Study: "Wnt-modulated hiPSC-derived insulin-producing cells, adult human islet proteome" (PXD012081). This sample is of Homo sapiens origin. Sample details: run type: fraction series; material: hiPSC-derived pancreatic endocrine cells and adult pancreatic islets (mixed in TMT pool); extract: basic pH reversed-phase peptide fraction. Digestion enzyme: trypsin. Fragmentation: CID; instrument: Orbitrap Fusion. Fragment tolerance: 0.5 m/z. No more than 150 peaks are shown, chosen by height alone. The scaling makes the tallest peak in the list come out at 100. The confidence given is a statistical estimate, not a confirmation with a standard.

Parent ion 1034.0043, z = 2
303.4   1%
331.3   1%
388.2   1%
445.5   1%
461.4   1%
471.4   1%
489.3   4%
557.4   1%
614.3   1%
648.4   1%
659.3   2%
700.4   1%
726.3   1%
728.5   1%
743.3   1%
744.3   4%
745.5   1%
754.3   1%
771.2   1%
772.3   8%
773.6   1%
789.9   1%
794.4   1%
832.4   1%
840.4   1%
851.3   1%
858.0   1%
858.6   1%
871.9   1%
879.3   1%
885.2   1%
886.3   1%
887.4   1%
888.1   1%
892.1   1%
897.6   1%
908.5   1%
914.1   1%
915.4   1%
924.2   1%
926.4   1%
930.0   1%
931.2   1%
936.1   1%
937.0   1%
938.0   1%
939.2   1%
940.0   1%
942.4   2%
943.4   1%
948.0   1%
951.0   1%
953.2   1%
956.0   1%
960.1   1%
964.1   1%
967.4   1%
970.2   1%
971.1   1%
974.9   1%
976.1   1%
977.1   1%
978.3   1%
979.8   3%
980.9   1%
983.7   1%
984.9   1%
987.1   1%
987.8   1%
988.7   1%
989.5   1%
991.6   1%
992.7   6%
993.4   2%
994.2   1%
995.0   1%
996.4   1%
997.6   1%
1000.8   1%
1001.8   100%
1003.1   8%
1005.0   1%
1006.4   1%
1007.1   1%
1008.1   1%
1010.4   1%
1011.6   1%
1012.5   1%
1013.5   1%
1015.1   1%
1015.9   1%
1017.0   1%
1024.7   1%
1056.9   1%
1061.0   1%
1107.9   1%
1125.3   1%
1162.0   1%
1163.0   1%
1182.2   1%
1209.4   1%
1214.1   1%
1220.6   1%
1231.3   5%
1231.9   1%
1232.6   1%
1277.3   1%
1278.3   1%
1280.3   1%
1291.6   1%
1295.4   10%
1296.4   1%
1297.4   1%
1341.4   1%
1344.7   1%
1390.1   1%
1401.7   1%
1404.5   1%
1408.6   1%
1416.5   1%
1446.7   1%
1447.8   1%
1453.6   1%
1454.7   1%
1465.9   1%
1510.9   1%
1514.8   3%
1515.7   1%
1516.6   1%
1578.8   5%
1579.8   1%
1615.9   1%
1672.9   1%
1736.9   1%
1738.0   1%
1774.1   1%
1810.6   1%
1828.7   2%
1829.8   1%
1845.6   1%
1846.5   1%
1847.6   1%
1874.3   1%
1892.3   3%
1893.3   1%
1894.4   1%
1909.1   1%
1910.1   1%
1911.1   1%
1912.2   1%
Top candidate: no peptide assigned
Observed mass: 2065.994 Da